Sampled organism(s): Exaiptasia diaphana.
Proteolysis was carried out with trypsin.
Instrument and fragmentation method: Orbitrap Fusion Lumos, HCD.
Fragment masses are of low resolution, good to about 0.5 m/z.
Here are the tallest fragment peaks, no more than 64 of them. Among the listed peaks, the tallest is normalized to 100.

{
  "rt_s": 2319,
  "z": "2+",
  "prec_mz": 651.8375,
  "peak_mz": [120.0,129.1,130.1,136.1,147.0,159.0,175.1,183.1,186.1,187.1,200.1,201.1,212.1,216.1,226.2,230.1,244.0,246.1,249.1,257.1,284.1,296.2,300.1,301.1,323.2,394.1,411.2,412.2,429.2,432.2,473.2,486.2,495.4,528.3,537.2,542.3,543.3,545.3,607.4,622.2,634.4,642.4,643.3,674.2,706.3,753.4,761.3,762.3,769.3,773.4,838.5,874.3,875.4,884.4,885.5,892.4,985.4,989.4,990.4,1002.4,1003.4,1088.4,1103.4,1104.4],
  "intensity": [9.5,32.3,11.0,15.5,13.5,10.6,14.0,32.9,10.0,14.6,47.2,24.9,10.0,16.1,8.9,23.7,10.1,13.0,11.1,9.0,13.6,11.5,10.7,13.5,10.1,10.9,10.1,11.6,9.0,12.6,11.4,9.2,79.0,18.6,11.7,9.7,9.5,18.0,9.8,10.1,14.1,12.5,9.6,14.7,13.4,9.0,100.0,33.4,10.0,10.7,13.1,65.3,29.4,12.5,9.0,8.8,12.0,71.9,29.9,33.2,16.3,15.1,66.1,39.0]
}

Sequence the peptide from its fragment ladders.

The 2+ precursor at m/z 651.8375 corresponds to a neutral mass of 1301.660 Da.

y-ion series, C-terminus onward, starting at 19.018 (water plus a proton):
y1 175.1: +156.1 = R
y2 246.1: +71.0 = A
y3 432.2: +186.1 = E(+57.02)
y4 545.3: +113.1 = L/I
y5 674.2: +128.9 = E
y6 761.3: +87.1 = S
y7 874.3: +113.0 = L/I
y8 1002.4: +128.1 = K/Q
y9 1103.4: +101.0 = T
Gap between the last y ion and the whole peptide (MH+): 199.3 = possibly A + K/Q

b ladder, read from the N-terminal end, beginning with a proton (1.007):
b2 200.1: +199.1 = possibly A + K/Q
b3 301.1: +101.0 = T
b4 429.2: +128.1 = K/Q
b5 542.3: +113.1 = L/I

From these steps alone: <199.1>T(K/Q)LSELE(+57.02)AR. Any L could be I.

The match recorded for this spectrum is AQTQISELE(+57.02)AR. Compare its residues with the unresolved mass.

AQ weighs 199.096, for the gap of 199.1.
The whole peptide comes to 1301.658 Da, against 1301.660 measured.

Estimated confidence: 90%
Peak annotations: y6 = 761.3, y9 = 1103.4, y7 = 874.3, b2 = 200.1, y9 13C = 1104.4, y6 13C = 762.3, y8 = 1002.4, b2-17 = 183.1, y7 13C = 875.4, y4 = 545.3, y8 13C = 1003.4, y5 = 674.2, y1 = 175.1, b3-17 = 284.1, b3 = 301.1, y2 = 246.1, y3 = 432.2, y8-17 = 985.4, b4-17 = 412.2, b4-18 = 411.2, b5 = 542.3, b4 = 429.2